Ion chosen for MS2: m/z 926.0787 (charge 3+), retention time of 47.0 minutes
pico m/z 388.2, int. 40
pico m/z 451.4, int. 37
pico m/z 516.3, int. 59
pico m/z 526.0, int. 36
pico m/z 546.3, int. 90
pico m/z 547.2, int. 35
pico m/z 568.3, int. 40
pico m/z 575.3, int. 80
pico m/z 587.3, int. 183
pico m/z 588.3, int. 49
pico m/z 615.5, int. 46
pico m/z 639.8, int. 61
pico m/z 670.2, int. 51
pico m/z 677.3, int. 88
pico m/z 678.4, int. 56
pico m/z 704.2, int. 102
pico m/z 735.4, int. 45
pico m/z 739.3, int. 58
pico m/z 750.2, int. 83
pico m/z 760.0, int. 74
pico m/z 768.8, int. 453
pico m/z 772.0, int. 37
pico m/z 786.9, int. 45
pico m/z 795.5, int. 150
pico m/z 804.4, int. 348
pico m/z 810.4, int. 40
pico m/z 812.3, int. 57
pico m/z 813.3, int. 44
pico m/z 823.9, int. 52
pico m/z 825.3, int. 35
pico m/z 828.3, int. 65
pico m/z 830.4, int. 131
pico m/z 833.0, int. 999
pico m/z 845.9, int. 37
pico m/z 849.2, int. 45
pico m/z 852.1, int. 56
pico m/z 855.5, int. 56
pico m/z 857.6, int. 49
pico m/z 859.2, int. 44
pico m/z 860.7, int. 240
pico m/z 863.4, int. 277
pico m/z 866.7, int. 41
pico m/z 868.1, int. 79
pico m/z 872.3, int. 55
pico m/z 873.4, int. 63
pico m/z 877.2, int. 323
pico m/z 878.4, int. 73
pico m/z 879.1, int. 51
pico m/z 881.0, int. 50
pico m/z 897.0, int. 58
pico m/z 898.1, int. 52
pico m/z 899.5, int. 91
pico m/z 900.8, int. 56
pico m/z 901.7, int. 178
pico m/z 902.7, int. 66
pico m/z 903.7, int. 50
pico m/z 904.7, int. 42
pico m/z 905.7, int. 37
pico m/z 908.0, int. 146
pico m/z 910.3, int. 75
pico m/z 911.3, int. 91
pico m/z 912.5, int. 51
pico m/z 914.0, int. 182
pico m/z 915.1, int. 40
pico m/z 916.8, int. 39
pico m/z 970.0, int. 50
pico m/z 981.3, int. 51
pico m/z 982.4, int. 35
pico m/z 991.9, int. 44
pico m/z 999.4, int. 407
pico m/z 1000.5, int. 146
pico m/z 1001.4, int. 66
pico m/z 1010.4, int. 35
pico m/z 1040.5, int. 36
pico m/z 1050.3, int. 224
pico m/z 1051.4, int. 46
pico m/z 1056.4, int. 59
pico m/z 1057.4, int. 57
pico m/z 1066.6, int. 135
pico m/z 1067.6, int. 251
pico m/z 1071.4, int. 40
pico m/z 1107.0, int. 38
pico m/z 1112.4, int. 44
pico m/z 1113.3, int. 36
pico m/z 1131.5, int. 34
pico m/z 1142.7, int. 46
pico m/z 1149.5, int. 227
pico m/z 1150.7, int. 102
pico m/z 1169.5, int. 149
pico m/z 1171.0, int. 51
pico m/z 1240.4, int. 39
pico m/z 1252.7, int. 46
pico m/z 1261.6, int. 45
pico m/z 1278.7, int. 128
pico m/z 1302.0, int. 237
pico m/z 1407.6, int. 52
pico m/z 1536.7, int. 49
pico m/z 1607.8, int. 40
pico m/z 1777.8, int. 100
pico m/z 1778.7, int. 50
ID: (tmtpro)-ATEEEGEVEEEAGLAC(cam)T(ph)PTDVR
Posterior probability: 98%
Other contenders: -
Mods: a TMTpro tag on the N-terminus, carbamidomethylation on C16 and phosphorylation on T17 | Molecular formula: C104[13C]7H180N27[15N]2O49PS | Precursor error: +0.9 ppm | Explained intensity: 49% | Backbone bonds with an ion: 11 of 21 | Organism: Mus musculus | Measured neutral mass: 2775.214 Da
Explained peaks: y8-H3PO4(2+) 451.4, b8(2+) 575.3, y5 587.3, y6-H3PO4 670.2, b4 735.4, y13(2+) 750.2, b11(2+) 768.8, b12-H2O(2+) 795.5, b12(2+) 804.4, y7-H3PO4 830.4, b13(2+) 833.0, y17-H3PO4(2+) 908.0, y7-NH3 911.3, y8 999.4, y8 isotope 1000.5, b7 1050.3, b7 isotope 1051.4, y10-H3PO4 1071.4, y9 1112.4, y9 isotope 1113.3, b8 1149.5, y10 1169.5, y11 1240.4, b9 1278.7, b21(2+) 1302.0, b10 1407.6, b11 1536.7, b12 1607.8, b14 1777.8, b14 isotope 1778.7

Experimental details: This one is from Mus musculus. The sample: strain: Collaborative Cross strains (mixed in multiplex); material: kidney; treatment: fasted 6 hours; extract: Fe-NTA phosphopeptide enrichment; multiplexed samples: male and female mice of 58 Collaborative Cross strains plus pooled reference. The digest was prepared with trypsin. Frag. method: CID. Fragments were measured at unit resolution, so match them within 0.5 m/z.